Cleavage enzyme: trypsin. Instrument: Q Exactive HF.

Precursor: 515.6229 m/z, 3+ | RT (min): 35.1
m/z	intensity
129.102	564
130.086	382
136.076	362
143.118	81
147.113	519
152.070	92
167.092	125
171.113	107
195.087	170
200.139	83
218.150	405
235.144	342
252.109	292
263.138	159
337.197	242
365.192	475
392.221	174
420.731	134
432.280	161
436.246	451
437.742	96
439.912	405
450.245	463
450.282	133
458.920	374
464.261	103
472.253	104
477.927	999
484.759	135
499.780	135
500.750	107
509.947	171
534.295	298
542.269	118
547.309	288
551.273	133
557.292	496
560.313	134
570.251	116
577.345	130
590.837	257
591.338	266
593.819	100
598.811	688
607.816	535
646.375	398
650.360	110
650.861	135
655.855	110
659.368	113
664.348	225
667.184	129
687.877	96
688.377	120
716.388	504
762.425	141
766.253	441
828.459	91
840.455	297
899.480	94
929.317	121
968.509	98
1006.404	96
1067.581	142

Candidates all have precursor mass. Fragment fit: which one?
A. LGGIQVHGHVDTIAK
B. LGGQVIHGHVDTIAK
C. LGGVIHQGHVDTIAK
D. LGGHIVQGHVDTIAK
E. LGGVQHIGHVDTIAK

It is D, LGGHIVQGHVDTIAK. b and y ion matches: 19 for A, 19 for B, 22 for C, 25 for D and 19 for E.

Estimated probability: 99%
Fragment annotation: [(129.102, "y1-H2O+"), (130.086, "y1-NH3+"), (143.118, "a2+"), (147.113, "y1+"), (167.092, "internal-GH-CO"), (171.113, "b2+"), (195.087, "internal-GH"), (200.139, "a3+"), (218.150, "y2+"), (252.109, "internal-GGH"), (337.197, "a4+"), (365.192, "b4+"), (392.221, "y7++"), (420.731, "y8++"), (432.280, "y4+"), (439.912, "y12+++"), (450.245, "b9++"), (458.920, "y13+++"), (477.927, "y14+++"), (484.759, "y9++"), (499.780, "b10++"), (509.947, "parent-NH3+++"), (534.295, "y10++"), (547.309, "y5+"), (557.292, "b11++"), (577.345, "b6+"), (590.837, "y11++"), (591.338, "y11++ 13C"), (598.811, "b12-H2O++"), (607.816, "b12++"), (646.375, "y6+"), (650.360, "y12-H2O++"), (650.861, "y12-H2O++ 13C"), (659.368, "y12++"), (687.877, "y13++"), (688.377, "b7-NH3+"), (716.388, "y14++"), (762.425, "b8+"), (840.455, "y8+"), (899.480, "b9+"), (968.509, "y9+"), (1067.581, "y10+")]